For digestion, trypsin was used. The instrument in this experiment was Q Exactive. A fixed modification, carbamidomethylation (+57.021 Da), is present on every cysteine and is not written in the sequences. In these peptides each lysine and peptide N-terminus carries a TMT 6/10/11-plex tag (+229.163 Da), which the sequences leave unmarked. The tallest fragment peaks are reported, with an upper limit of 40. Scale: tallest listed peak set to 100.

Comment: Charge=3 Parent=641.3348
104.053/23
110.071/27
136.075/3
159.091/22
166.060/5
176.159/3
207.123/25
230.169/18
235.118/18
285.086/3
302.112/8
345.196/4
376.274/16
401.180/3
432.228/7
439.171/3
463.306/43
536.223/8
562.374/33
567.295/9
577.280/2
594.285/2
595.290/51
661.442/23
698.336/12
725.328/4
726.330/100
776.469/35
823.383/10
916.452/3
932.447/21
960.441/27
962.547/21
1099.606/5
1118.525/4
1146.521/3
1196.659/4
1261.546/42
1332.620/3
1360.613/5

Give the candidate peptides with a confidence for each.
1. DSYMPHWDVVSK, probability 99%

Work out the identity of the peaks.
immonium M = 104.053 | immonium H = 110.071 | immonium Y = 136.075 | immonium W = 159.091 | internal PH-CO = 207.123 | cleaved tag = 230.169 | internal PH = 235.118 | internal WD = 302.112 | b(1) = 345.196 | y(1) = 376.274 | internal WDV = 401.180 | b(2) = 432.228 | internal HWD = 439.171 | y(2) = 463.306 | internal PHWD = 536.223 | y(3) = 562.374 | a(3) = 567.295 | b(3)-H2O = 577.280 | b(3) = 595.290 | y(4) = 661.442 | a(4) = 698.336 | b(4) = 726.330 | y(5) = 776.469 | b(5) = 823.383 | a(6) = 932.447 | b(6) = 960.441 | y(6) = 962.547 | y(7) = 1099.606 | a(7) = 1118.525 | b(7) = 1146.521 | y(8) = 1196.659 | b(8) = 1261.546 | a(9) = 1332.620 | b(9) = 1360.613